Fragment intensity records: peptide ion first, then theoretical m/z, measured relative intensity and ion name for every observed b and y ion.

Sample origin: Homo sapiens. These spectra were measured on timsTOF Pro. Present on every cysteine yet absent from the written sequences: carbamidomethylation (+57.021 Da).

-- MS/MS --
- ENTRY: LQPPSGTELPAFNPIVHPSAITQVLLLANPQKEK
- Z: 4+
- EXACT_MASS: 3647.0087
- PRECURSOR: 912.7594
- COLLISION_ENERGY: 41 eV
m/z	Relative	Ion
520.809	78	y9^2+
629.362	100	y5
743.405	41	y6
814.442	52	y7
994.070	40	y18^2+
1043.605	98	y19^2+

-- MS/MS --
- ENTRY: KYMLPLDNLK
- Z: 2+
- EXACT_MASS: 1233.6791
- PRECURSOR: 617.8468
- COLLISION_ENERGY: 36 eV
m/z	Relative	Ion
374.240	54	y3
423.206	68	b3
489.267	42	y4
536.290	18	b4
602.351	33	y5
699.404	100	y6
812.488	35	y7
861.454	61	b7
943.528	58	y8
975.497	53	b8
1106.591	61	y9

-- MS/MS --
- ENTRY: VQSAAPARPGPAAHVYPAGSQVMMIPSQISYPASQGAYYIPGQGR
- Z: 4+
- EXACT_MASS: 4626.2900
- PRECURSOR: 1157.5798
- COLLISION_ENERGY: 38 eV
m/z	Relative	Ion
257.640	3	y5^2+
417.220	31	y4
514.273	100	y5
627.357	24	y6
732.865	27	y14^2+
790.421	43	y7
814.397	14	y15^2+
857.913	24	y16^2+
953.484	22	y8
1024.521	17	y9
1057.051	7	b22^2+
1070.526	22	y20^2+
1081.542	15	y10
1122.571	14	b23^2+
1188.091	23	b24^2+
1209.601	17	y11
1244.633	3	b25^2+
1296.633	20	y12
1457.247	21	b29^2+
1464.723	30	y14
1627.786	23	y15

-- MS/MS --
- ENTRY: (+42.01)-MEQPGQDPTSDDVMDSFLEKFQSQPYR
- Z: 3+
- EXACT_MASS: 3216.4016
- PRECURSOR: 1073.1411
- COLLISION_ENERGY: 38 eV
m/z	Relative	Ion
303.101	55	b2
431.159	62	b3
435.235	44	y3
585.234	31	b5
713.292	67	b6
828.319	48	b7
1052.986	43	y17^2+
1195.552	57	y20^2+
1253.066	82	y21^2+
1317.095	76	y22^2+
1345.606	100	y23^2+
1394.132	98	y24^2+

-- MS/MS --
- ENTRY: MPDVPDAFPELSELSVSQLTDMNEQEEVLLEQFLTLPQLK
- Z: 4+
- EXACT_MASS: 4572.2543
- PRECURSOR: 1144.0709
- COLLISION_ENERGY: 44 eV
m/z	Relative	Ion
344.127	9	b3
443.196	17	b4
485.308	100	y4
598.392	37	y5
655.276	16	b6
665.392	22	y11^2+
699.440	24	y6
726.313	9	b7
812.524	30	y7
873.381	29	b8
900.511	17	y15^2+
959.592	13	y8
970.434	11	b9
1029.062	23	y17^2+
1087.651	12	y9
1099.476	7	b10
1209.117	14	y20^2+
1212.561	12	b11
1216.694	7	y10
1259.641	14	y21^2+
1299.593	10	b12
1329.778	10	y11
1423.728	6	y24^2+
1428.635	3	b13
1442.862	8	y12
1516.778	8	y26^2+
1628.751	8	b15

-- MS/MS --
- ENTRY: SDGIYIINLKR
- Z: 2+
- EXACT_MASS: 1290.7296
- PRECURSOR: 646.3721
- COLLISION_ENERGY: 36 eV
m/z	Relative	Ion
373.172	37	b4
416.298	83	y3
530.341	54	y4
536.235	45	b5
643.425	55	y5
756.509	48	y6
919.572	54	y7
989.530	48	b9
1032.656	100	y8
1089.678	39	y9

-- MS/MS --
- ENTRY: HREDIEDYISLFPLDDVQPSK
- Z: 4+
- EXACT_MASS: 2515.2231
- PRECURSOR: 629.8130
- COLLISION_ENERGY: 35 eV
m/z	Relative	Ion
234.145	47	y2
331.198	30	y3
448.199	100	b7^2+
459.256	29	y4
529.731	40	b8^2+
538.237	86	b4
558.325	36	y5
651.321	57	b5
788.378	28	y7
895.390	26	b7
901.463	33	y8
998.515	38	y9
1058.454	18	b8
1112.039	5	y19^2+

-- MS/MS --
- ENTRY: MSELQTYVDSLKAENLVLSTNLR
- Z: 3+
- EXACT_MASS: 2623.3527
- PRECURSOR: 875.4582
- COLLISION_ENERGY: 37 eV
m/z	Relative	Ion
348.122	61	b3
402.246	62	y3
458.285	18	y8^2+
461.206	45	b4
503.294	39	y4
515.306	52	y9^2+
589.265	27	b5
590.326	22	y5
615.346	38	y11^2+
679.394	55	y12^2+
690.313	13	b6
703.410	70	y6
735.936	22	y13^2+
779.452	41	y14^2+
802.478	48	y7
836.965	20	y15^2+
853.376	21	b7
855.406	42	b15^2+
886.499	66	y16^2+
911.948	100	b16^2+
915.562	30	y8
952.444	12	b8
968.031	23	y17^2+
1018.555	33	y18^2+
1029.605	5	y9
1067.471	27	b9
1082.584	32	y19^2+
1139.126	22	y20^2+
1158.648	9	y10
1203.647	25	y21^2+
1247.163	54	y22^2+

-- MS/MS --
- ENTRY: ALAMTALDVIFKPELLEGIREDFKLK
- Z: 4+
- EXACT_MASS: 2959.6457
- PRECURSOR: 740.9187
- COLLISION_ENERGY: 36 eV
m/z	Relative	Ion
256.166	57	b3
488.254	45	b5
535.360	24	y4
843.975	38	y14^2+
908.022	41	y15^2+
981.557	100	y16^2+
1038.099	49	y17^2+
1087.633	49	y18^2+
1091.619	14	b20^2+
1145.146	28	y19^2+
1146.623	48	b11
1201.688	38	y20^2+

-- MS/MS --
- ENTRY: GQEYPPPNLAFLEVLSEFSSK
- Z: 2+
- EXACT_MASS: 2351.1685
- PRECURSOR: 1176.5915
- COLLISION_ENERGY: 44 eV
m/z	Relative	Ion
315.130	60	b3
321.177	59	y3
468.245	35	y4
478.193	59	b4
575.246	39	b5
672.299	100	b6
797.404	14	y7
883.394	49	b8
996.479	49	b9
1138.599	15	y10

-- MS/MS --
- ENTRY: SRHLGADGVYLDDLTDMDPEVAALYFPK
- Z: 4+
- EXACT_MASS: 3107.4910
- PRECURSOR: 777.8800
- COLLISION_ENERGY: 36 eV
m/z	Relative	Ion
244.166	34	y2
447.233	46	b9^2+
494.283	31	b4
528.765	24	b10^2+
551.305	35	b5
554.297	41	y4
567.813	52	y10^2+
585.307	34	b11^2+
622.342	35	b6
667.381	32	y5
700.334	100	b13^2+
737.369	12	b7
738.419	13	y6
748.361	47	y13^2+
756.876	42	b14^2+
794.390	31	b8
798.884	41	y14^2+
807.400	41	b15^2+
809.456	37	y7
864.913	91	b16^2+
893.459	41	b9
908.524	29	y8
930.433	34	b17^2+
987.947	52	b18^2+
1037.567	21	y9
1056.522	50	b10
1100.994	35	b20^2+
1134.619	50	y10
1169.606	21	b11
1186.572	46	y21^2+
1249.646	17	y11

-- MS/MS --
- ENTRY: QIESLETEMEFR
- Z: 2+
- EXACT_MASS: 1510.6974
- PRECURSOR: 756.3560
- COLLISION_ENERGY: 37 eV
m/z	Relative	Ion
322.187	95	y2
451.230	64	y3
458.225	100	b4
582.270	74	y4
711.313	88	y5
812.361	79	y6
930.441	33	b8
941.403	60	y7
1054.487	53	y8
1141.519	44	y9
1270.562	67	y10

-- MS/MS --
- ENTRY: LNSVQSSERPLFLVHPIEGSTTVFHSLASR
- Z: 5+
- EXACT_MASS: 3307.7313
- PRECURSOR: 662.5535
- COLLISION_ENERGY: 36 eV
m/z	Relative	Ion
228.134	35	b2
262.151	12	y2
315.166	24	b3
333.188	38	y3
335.685	32	y6^2+
409.219	52	y7^2+
446.272	38	y4
458.754	33	y8^2+
509.277	58	y9^2+
533.304	63	y5
603.317	8	y11^2+
631.828	55	y12^2+
670.363	100	y6
679.857	23	b12^2+
696.349	24	y13^2+
752.891	25	y14^2+
801.418	40	y15^2+
817.432	42	y7
916.500	10	y8
1001.501	10	b9
1017.548	25	y9
1118.595	15	y10
1262.649	9	y12
1391.691	17	y13
1504.775	7	y14

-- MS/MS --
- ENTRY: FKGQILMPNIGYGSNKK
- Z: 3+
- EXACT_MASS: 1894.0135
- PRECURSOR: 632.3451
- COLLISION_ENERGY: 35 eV
m/z	Relative	Ion
275.208	36	y2
276.171	52	b2
333.192	35	b3
348.687	48	y6^2+
389.251	48	y3
409.733	32	b7^2+
433.740	38	y8^2+
461.251	16	b4
476.283	37	y4
490.762	38	y9^2+
533.304	63	y5
539.288	52	y10^2+
574.335	43	b5
604.808	39	y11^2+
661.350	26	y12^2+
687.419	100	b6
696.367	71	y6
753.389	94	y7
810.432	36	y15^2+
818.459	63	b7
866.473	77	y8
980.516	19	y9
1029.555	34	b9
1077.569	88	y10
1142.639	21	b10
1199.661	21	b11
1208.609	12	y11
1321.693	11	y12